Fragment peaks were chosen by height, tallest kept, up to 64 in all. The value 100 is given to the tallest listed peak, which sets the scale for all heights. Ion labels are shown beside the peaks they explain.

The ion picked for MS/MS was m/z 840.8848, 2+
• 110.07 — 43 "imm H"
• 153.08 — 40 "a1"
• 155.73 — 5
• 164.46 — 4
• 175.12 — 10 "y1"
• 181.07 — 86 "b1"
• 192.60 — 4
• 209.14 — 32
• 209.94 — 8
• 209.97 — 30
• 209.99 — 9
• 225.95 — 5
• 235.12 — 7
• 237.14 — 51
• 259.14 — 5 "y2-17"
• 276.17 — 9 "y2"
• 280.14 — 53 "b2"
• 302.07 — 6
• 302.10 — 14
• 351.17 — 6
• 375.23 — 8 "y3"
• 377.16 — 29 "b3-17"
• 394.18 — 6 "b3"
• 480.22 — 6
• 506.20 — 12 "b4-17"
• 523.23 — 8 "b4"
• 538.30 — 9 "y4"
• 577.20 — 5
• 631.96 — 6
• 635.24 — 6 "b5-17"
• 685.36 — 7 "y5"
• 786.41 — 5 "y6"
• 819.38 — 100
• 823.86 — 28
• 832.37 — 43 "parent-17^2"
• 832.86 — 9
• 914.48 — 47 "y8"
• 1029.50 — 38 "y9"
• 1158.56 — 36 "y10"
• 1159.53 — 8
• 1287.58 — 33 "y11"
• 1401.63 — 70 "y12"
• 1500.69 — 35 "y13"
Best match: (+43.01)-HVNEEDGATFYVTR
Confidence in the match: 90%
Mods: carbamylation on the N-terminus; Chemical formula: C72H105N21O26; Error: +0.6 ppm; Bond coverage: 12 of 13; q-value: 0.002; Precursor neutral mass: 1679.755 Da; Order not shown by the fragments: G7-A8

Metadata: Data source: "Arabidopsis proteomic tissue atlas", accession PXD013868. The sample was obtained from Arabidopsis thaliana. The sample: strain: Columbia-0; genotype: wild type. The peptides result from digestion with trypsin. Precursors were fragmented using HCD; instrument: Q Exactive HF.